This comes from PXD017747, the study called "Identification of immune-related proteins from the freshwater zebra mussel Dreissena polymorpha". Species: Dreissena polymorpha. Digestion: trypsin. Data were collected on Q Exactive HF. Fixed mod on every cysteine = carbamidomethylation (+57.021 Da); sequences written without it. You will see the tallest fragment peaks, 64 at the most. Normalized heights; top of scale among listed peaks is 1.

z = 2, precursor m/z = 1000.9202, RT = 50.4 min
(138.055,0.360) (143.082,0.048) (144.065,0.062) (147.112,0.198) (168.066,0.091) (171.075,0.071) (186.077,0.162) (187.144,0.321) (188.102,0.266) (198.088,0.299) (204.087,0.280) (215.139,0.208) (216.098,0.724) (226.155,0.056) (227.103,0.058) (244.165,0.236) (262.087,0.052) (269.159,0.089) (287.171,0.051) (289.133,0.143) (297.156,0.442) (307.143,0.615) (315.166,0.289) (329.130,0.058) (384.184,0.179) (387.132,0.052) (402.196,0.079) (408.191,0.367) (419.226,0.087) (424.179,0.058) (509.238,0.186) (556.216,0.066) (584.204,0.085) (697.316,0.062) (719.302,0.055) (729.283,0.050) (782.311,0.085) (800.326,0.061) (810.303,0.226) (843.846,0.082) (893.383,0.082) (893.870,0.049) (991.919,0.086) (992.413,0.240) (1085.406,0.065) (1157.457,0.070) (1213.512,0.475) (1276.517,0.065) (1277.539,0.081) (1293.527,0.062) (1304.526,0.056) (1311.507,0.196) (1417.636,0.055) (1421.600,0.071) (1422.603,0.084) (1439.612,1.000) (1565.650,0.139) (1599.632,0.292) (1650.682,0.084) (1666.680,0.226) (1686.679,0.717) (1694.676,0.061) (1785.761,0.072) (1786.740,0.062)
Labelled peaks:
147.112,y1
307.143,y2
408.191,y3
509.238,y4
697.316,y6
1439.612,y12
1599.632,y13
800.326,y13^2
1686.679,y14
843.846,y14^2
1785.761,y15
893.383,y15^2
216.098,b2
315.166,b3
402.196,b4
810.303,b7
1157.457,b10
1304.526,b11
1694.676,b15
289.133,y2-H2O
1421.600,y12-H2O
1422.603,y12-NH3
198.088,b2-H2O
297.156,b3-H2O
384.184,b4-H2O
188.102,a2
287.171,a3
782.311,a7
991.919,precursor-H2O^2
992.413,precursor-NH3^2
262.087,int TC
Proposed peptides:
#1 NTVSCPEPSYFSTTTCK plus a sodium ion in place of a proton (+21.982 Da), site not determined (prob. 0.90)
Protein: Platelet-derived growth factor (PDGF) family profile domain-containing protein (DPMN_116218, A0A9D4QTC7) | Organism: Dreissena polymorpha | Measured neutral mass: 1999.826 Da